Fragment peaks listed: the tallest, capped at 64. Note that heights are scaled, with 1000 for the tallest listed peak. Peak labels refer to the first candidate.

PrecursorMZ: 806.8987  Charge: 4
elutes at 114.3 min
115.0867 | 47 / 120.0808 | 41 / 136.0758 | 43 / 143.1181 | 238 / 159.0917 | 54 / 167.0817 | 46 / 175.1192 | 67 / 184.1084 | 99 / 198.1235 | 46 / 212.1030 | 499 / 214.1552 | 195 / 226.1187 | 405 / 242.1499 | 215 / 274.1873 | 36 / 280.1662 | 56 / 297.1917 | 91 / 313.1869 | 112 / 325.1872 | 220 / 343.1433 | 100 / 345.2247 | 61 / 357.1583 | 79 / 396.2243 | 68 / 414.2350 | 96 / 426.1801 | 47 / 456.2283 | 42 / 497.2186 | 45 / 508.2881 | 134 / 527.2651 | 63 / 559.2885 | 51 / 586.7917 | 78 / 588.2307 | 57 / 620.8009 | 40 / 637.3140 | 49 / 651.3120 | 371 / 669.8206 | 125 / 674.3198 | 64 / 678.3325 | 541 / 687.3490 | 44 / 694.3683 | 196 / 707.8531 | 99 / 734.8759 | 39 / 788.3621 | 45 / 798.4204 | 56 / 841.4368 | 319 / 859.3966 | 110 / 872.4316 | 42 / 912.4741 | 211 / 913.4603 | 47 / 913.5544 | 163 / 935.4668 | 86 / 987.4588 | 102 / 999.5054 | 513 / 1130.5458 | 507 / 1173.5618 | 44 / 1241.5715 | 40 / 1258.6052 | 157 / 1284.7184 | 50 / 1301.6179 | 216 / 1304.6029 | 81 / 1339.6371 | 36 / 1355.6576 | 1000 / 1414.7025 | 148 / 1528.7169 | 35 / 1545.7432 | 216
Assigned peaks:
175.1192	y1 +R
274.1873	y2 +V
345.2247	y3 +A
508.2881	y4 +Y
694.3683	y5 +W
841.4368	y6 +F
912.4741	y7 +A
999.5054	y8 +S
1130.5458	y9 +M
1258.6052	y10 +Q
1355.6576	y11 +P
678.3325	y11²⁺
734.8759	y12²⁺ +I
242.1499	b2 +[Carbamidomethyl]-IA
313.1869	b3 +A
414.2350	b4 +T
674.3198	b6 +ME
788.3621	b7 +N
859.3966	b8 +A
987.4588	b9 +Q
586.7917	b11²⁺ +KG
1301.6179	b12 +E
651.3120	b12²⁺
1414.7025	b13 +I
707.8531	b13²⁺
1545.7432	b14 +M
935.4668	b17²⁺ +PNI
1241.5715	y10-NH3
620.8009	y10-H2O²⁺
669.8206	y11-NH3²⁺
396.2243	b4-H2O
527.2651	b5-H2O
1528.7169	b14-NH3
143.1181	a1
214.1552	a2
184.1084	internal-PN-CO
198.1235	internal-PQ-CO
212.1030	internal-PN
226.1187	internal-PQ
325.1872	internal-PNI
343.1433	internal-MPN
357.1583	internal-PQM
456.2283	internal-IMPN
497.2186	internal-FWY
120.0808	F immonium
136.0758	Y immonium
159.0917	W immonium
Proposed peptide: [Carbamidomethyl]-IAATMENAQKGEIMPNIPQMSAFWYAVR
Certainty: 65%
Alternative assignments: another sequence or form - 35%
Precursor neutral mass: 3223.566 Da

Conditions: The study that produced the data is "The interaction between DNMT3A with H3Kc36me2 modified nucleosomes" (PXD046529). Sample source (organism): Homo sapiens. Recorded for this sample: material: recombinant DNMT3A1 (1-427) in complex with H3Kc36me2 nucleosomes; treatment: EDC/sulfo-NHS cross-linking; extract: gel bands above DNMT3A1 1-427, tryptic digest. Proteins were subjected to digestion with trypsin. For these measurements the instrument was Orbitrap Fusion Lumos.